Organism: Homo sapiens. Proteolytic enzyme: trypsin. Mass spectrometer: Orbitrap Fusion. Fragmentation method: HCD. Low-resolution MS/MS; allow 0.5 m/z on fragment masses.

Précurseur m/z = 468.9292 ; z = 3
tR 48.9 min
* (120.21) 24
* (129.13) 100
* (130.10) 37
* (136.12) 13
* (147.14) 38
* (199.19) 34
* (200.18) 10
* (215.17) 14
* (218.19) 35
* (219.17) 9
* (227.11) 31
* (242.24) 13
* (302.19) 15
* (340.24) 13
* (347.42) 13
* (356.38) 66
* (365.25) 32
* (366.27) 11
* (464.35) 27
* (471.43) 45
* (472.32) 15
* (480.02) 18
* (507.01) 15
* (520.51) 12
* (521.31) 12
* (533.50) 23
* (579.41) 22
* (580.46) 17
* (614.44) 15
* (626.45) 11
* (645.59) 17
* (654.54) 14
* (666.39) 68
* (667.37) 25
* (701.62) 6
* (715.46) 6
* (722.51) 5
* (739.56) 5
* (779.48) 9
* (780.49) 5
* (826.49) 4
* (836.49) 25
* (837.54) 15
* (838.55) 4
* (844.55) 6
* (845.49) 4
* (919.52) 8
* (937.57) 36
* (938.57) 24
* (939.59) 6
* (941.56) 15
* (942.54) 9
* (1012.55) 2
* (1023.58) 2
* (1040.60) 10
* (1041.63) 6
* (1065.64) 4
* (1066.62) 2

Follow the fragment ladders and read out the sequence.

The 3+ precursor at m/z 468.9292 corresponds to a neutral mass of 1403.766 Da.

y ladder, read from the C-terminal end, beginning with water plus a proton (19.018):
y1 147.14: +128.12 = K/Q
y2 218.19: +71.05 = A
y3 365.25: +147.06 = F
y4 464.35: +99.10 = V
y5 579.41: +115.06 = D
y6 666.39: +86.98 = S
y7 779.48: +113.09 = L/I
y8 836.49: +57.01 = G
y9 937.57: +101.08 = T
y10 1065.64: +128.07 = K/Q
How far from the last y ion to MH+? 339.13 = a stretch that the mass alone does not identify

b fragments, read from the N-terminus, starting with one proton (1.007):
b2 227.11: +226.10 = a gap consistent with E + P, or L/I + L/I
b3 340.24: +113.13 = L/I
b 626.45: +286.21 = a stretch that the mass alone does not identify
b 739.56: +113.11 = L/I
b 826.49: +86.93 = S
b 941.56: +115.07 = D
b 1040.60: +99.04 = V
Mass difference, last b ion to MH+ minus H2O: 346.16 = a stretch that the mass alone does not identify

The steps fix <gap 226.10>L(K/Q)TGLSDVFA(K/Q), where a mass stands for residues that they leave open. Each L may be isoleucine.

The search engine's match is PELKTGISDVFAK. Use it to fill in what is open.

226.10: PE, 226.095 by calculation
The peptide's calculated mass is 1403.766 Da.

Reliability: very strong
Peak assignments: y(1)-H2O (129.13) | y(6) (666.39) | b(9)++ (471.43) | y(1) (147.14) | y(9) (937.57) | y(2) (218.19) | a(2) (199.19) | y(3) (365.25) | b(2) (227.11) | y(4) (464.35) | y(6) isotope (667.37) | y(8) (836.49) | y(9) isotope (938.57) | immonium F (120.21) | y(10)++ (533.50) | y(5) (579.41) | y(12)-H2O++ (645.59) | y(8) isotope (837.54) | b(9) (941.56) | y(12)++ (654.54) | b(3) (340.24) | y(3) isotope (366.27) | b(6) (626.45) | b(10) (1040.60) | y(7) (779.48) | b(9) isotope (942.54) | y(9)-H2O (919.52) | b(10) isotope (1041.63) | b(7)-NH3 (722.51) | b(7) (739.56) | y(7) isotope (780.49) | b(8) (826.49) | y(10) (1065.64) | y(10) isotope (1066.62) | b(10)-NH3 (1023.58)